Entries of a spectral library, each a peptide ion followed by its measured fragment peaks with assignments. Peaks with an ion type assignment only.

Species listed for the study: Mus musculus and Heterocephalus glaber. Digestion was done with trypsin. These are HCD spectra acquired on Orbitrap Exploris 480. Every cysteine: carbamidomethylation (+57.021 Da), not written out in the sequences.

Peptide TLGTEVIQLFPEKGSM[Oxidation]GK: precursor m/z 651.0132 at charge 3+
120.0813 7 imm F
129.1027 5 y1-H2O
159.0769 4 GT internal
187.1445 100 a2
215.1402 17 b2
242.1495 8 IQ internal
270.1091 11 GTE-H2O internal
272.1609 5 b3
288.1200 12 GTE internal
330.1669 3 TEV internal
355.1942 3 b4-H2O
387.1886 15 GTEV internal
401.2023 3 LGTE internal
425.2112 5 y8^2
431.2227 3 y5-CH4SO
470.2632 3 EVIQ internal
495.2222 6 y5
498.7386 4 y9^2
610.3148 5 y11-H2O^2
610.8066 5 y11-NH3^2
619.3127 5 y11^2
623.3179 6 y6
675.8604 8 y12^2
725.3994 6 y13^2
752.3625 4 y7
785.4135 22 y8-CH4SO
824.4576 3 b8-H2O
831.4132 4 y8-H2O
836.9522 7 y16-CH4SO^2
849.4168 49 y8
868.9521 9 y16^2
996.4826 21 y9
1045.5691 6 y10-CH4SO
1109.5698 15 y10
1173.6238 8 y11-CH4SO
1219.6018 3 y11-H2O
1220.5972 6 y11-NH3
1237.6190 8 y11
1350.7212 4 y12
Reliability: 99%

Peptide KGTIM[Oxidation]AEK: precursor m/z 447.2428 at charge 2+
129.1025 81 y1-H2O
130.0868 24 y1-NH3
147.1134 33 y1
186.1246 9 b2
258.1455 12 y2-H2O
265.6364 8 b5-NH3^2
276.1550 10 y2
347.1934 20 y3
400.2545 8 b4
415.2431 60 precursor-CH4SO^2
430.2301 20 y4-CH4SO
438.2362 16 precursor-H2O^2
438.7300 50 precursor-NH3^2
494.2275 16 y4
543.3096 8 y5-CH4SO
590.3315 8 a6
607.3112 10 y5
618.3331 15 b6
644.3631 17 y6-CH4SO
683.3752 24 b7-CH4SO
701.3848 100 y7-CH4SO
708.3621 20 y6
729.3521 8 b7-H2O
747.3679 30 b7
765.3810 93 y7
Reliability: 99%

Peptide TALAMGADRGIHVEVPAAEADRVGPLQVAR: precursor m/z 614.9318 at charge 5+
110.0713 10 imm H
145.0974 40 a2
157.1341 9 AL-CO internal
173.0923 27 b2
175.1197 7 y1
185.1285 8 AL internal
286.1765 6 b3
345.2256 5 y3
357.2155 4 b4
473.2834 5 y4
498.3131 10 y9^2
517.2876 19 y15^3
555.8195 5 y10^2
591.3425 17 y11^2
597.8083 8 b12^2
647.3469 4 b13^2
655.8646 14 y12^2
691.3815 21 y13^2
711.8622 12 b14^2
726.9021 17 y14^2
740.4347 4 y7
761.3937 12 b15^2
766.9197 5 y15-NH3^2
775.4277 100 y15^2
824.9600 10 y16^2
825.4651 13 y16^2 13C
861.8007 17 y25^3
889.4828 21 y17^2
905.4785 16 y26^3
929.1536 13 y27^3
939.0206 7 y18^2
939.5222 9 y18^2 13C
1057.5402 5 b11
Reliability: 99%

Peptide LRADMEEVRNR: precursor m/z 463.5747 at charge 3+
112.0871 9 imm R-NH3
175.1190 22 y1
253.1653 14 b2-NH3
264.1568 5 y4-NH3^2
270.1912 4 b2
272.1356 6 y2-NH3
272.6697 100 y4^2
289.1618 10 y2
337.1909 28 y5^2
401.7121 4 y6^2
425.8800 8 y10^3
428.2383 19 y3-NH3
439.2305 4 b4-NH3
456.2578 59 b4
457.5755 7 precursor-H2O^3
457.9001 25 precursor-NH3^3
467.2321 52 y7^2
524.7471 12 y8^2
527.3067 22 y4-NH3
550.7799 7 b9^2
551.7538 5 y9-NH3^2
559.3018 4 a5
560.2657 47 y9^2
587.2979 21 b5
607.8036 7 b10^2
629.8026 20 y10-NH3^2
656.3507 17 y5-NH3
688.3446 10 a6
716.3447 28 b6
785.3922 8 y6-NH3
817.3875 13 a7
845.3818 37 b7
Reliability: 99%